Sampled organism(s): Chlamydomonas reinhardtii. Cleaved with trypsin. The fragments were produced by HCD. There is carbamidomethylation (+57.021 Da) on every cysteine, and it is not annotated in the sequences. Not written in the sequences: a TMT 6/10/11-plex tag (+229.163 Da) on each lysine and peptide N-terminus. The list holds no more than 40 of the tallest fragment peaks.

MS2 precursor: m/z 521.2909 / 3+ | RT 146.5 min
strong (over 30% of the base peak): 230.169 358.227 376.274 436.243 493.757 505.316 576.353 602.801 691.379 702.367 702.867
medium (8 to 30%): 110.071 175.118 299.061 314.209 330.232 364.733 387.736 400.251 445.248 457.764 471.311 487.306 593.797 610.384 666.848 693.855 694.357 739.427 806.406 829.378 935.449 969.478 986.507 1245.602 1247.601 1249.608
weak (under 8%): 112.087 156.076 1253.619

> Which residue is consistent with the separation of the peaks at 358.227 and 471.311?
The gap amounts to 113.084; the matching residue is leucine or isoleucine (L/I) at residue mass 113.084.

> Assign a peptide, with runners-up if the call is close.
QLREDDAEK (prob. 99%)

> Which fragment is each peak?
376.274 -> y1, 505.316 -> y2, 576.353 -> y3, 691.379 -> y4, 806.406 -> y5, 935.449 -> y6, 358.227 -> b1, 471.311 -> b2, 314.209 -> b3 2+, 436.243 -> b5 2+, 986.507 -> b6, 493.757 -> b6 2+, 593.797 -> b8 2+, 487.306 -> y2-H2O, 610.384 -> b3-NH3, 739.427 -> b4-NH3, 969.478 -> b6-NH3, 330.232 -> a1, 112.087 -> Imm-R-NH3, 230.169 -> tag ion

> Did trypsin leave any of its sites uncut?
Missed after R3; count 1.

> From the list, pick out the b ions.
b1, b2, b3, b5, b6 and b8.

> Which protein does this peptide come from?
Microtubule nucleation factor SSNA1 (SSNA1, Q9XF62), residues 32 to 40.